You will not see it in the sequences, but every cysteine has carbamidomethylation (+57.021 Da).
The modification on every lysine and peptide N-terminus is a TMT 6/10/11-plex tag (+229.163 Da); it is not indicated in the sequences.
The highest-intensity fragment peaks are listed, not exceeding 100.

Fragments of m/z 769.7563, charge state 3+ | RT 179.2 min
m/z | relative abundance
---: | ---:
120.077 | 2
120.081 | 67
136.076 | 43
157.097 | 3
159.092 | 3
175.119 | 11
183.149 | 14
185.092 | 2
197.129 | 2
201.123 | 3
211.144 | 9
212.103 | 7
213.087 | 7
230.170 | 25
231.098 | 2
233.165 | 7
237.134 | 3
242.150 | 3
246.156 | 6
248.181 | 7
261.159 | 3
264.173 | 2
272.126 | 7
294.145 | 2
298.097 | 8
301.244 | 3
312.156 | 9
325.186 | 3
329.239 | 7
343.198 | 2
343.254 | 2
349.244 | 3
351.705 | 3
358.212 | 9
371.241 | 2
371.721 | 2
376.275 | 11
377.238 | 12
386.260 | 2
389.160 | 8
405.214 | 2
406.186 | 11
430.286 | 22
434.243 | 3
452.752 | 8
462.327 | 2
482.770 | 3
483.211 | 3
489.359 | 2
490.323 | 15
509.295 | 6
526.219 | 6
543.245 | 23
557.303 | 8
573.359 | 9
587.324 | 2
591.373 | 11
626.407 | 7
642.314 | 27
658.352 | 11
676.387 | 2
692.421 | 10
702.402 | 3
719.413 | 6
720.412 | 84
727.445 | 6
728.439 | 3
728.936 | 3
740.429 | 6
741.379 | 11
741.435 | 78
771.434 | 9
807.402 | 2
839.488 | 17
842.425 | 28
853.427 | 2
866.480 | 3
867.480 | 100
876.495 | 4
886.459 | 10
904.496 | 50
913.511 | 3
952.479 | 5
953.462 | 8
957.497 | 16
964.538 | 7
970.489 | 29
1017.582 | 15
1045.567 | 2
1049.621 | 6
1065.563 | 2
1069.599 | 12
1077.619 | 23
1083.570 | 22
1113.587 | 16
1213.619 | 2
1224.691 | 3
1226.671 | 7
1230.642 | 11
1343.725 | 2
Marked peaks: 867.480 (b5), 720.412 (b4), 120.081 (F immonium), 970.489 (y8), 842.425 (y7), 642.314 (y5), 230.170 (whole tag), 1077.619 (b7), 543.245 (y4), 1083.570 (y9), 839.488 (a5), 957.497 (y16-NH3++), 490.323 (b2), 183.149 (int(PL-CO)), 377.238 (b1), 175.119 (y1), 1230.642 (y10), 406.186 (y3), 591.373 (b3), 741.379 (y6), 692.421 (a4), 211.144 (int(PL)), 573.359 (b3-H2O), 358.212 (int(FPL)), 953.462 (y8-NH3), 389.160 (y3-NH3), 298.097 (int(HC)), 233.165 (int(LF-CO)), 964.538 (b6), 272.126 (y4++), 213.087 (int(TE-H2O)), 526.219 (y4-NH3), 1049.621 (a7), 246.156 (y2), 952.479 (y8-H2O), 702.402 (b4-H2O), 237.134 (int(VH)), 242.150 (int(LQ)), 325.186 (int(LQT-H2O)), 1224.691 (b8), 201.123 (int(TV)), 261.159 (int(LF)), 349.244 (a1), 231.098 (int(TE)), 1343.725 (y11), 462.327 (a2), 343.198 (int(LQT)), 1213.619 (y10-NH3), 1065.563 (y9-H2O)
Best hit: FITEFPLFLQTVVHCAR, very strong
Mods: only the fixed ones | Mass error: +1.0 ppm | Backbone bonds with an ion: 16 of 16 | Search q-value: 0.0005 | Source protein: Guanine nucleotide exchange factor subunit RIC1 (RIC1, Q4ADV7) | Organism: Homo sapiens | Observed mass: 2306.247 Da | Residues whose order the peaks leave open: none

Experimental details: The sample originates from Homo sapiens. The sample: material: lung tissue; clinical group: never-smoker lung adenocarcinoma without EGFR or ALK alteration; extract: tryptic peptides, high-pH reversed-phase fraction, global proteome; fraction: 7. The protease used was trypsin. Mass spectrometer Q Exactive, fragmentation HCD.